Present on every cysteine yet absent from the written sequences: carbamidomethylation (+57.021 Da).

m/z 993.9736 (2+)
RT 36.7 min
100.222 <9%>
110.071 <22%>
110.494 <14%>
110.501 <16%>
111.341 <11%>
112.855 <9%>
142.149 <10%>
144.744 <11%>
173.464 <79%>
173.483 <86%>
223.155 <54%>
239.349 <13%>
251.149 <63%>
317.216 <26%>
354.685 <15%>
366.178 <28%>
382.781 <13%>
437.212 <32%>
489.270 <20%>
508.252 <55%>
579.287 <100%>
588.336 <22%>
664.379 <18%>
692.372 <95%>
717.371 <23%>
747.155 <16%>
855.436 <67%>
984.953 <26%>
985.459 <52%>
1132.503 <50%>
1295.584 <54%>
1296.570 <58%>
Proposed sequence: HIDAAAIYGNEDEVGDGIK [firm, 99%]
Modifications: none; Molecular formula: C85H131N23O32; Monoisotopic mass: 1985.9330 Da; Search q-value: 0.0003; Taxon: Schizosaccharomyces japonicus; Observed mass: 1985.933 Da
Fragment matches:
ion	m/z
imm(H)	110.071
a_2	223.155
b_2	251.149
y_3	317.216
b_3	366.178
b_4	437.212
y_5	489.270
b_5	508.252
b_6	579.287
y_6	588.336
a_7	664.379
b_7	692.372
y_7	717.371
b_8	855.436
prec-H2O^2+	984.953
prec-NH3^2+	985.459
y_11	1132.503
y_12	1295.584

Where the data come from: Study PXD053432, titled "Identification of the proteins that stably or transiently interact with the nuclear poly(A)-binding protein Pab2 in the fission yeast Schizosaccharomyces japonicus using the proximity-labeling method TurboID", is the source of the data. Species of origin: Schizosaccharomyces japonicus. Sample conditions: material: vegetative cells; genotype: Pab2-TurboID fusion; treatment: bait: Pab2-TurboID proximity labeling; extract: streptavidin enrichment of biotinylated proteins. Proteins were proteolysed with trypsin. Recorded with HCD fragmentation (instrument: Orbitrap Fusion).